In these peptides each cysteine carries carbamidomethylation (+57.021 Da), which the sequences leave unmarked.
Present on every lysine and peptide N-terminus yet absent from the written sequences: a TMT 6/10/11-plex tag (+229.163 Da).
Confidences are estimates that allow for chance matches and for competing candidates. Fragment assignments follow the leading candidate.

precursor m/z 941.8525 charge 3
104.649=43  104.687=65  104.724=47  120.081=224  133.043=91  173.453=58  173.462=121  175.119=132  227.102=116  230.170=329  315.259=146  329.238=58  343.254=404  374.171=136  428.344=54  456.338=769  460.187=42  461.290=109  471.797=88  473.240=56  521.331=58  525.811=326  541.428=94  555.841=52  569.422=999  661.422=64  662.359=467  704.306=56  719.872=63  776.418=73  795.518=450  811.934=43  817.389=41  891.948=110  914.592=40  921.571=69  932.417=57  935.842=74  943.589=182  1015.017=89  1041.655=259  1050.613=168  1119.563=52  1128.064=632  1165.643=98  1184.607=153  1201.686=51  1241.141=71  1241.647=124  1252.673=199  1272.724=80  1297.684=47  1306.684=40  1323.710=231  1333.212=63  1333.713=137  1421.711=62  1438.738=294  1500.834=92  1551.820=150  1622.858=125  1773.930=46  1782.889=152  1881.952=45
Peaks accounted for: 175.119 [y(1)], 661.422 [y(3)], 921.571 [y(5)], 461.290 [y(5) 2+], 1050.613 [y(6)], 525.811 [y(6) 2+], 1165.643 [y(7)], 1252.673 [y(8)], 1323.710 [y(9)], 662.359 [y(9) 2+], 1438.738 [y(10)], 719.872 [y(10) 2+], 1551.820 [y(11)], 776.418 [y(11) 2+], 1622.858 [y(12)], 811.934 [y(12) 2+], 1782.889 [y(13)], 891.948 [y(13) 2+], 1881.952 [y(14)], 1015.017 [y(15) 2+], 1128.064 [y(17) 2+], 1184.607 [y(18) 2+], 1241.141 [y(19) 2+], 343.254 [b(1)], 456.338 [b(2)], 569.422 [b(3)], 795.518 [b(5)], 1041.655 [b(7)], 1201.686 [b(8)], 1272.724 [b(9)], 1500.834 [b(11)], 1773.930 [b(14)], 1306.684 [y(9)-NH3], 1421.711 [y(10)-NH3], 315.259 [a(1)], 428.344 [a(2)], 541.428 [a(3)], 935.842 [precursor-H2O 3+], 227.102 [internal-PE], 374.171 [internal-PEF], 460.187 [internal-CALD], 473.240 [internal-PEFV], 704.306 [internal-PEFVCA], 120.081 [imm. F], 133.043 [imm. C(cam)], 230.170 [intact tag], 1241.647 [y(19) 2+ M+1]
Top candidate: LIIPEFVCALDASDEFLKER, very strong
Calculated mass: 2822.5294 Da | Mass error: +2.2 ppm | Matched intensity: 88% | Cleavages seen: 16 of 19 | From protein: Adenylate kinase 7 (AK7, Q96M32) | Location: 515-534 | Taxon: Homo sapiens | Precursor neutral mass: 2822.536 Da | Residues the ladder does not order: P4-E5, F16-L17, K18-E19

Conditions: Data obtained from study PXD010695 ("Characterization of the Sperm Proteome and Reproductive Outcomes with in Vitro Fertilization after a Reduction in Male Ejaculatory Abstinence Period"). Species of origin: Homo sapiens. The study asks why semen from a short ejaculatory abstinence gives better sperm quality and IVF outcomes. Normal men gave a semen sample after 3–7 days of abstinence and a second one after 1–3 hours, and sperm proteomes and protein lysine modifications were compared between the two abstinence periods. Sample details: material: sperm from semen; clinical group: normal. The peptides result from digestion with trypsin. The spectra come from Orbitrap Fusion, and fragmentation was by HCD.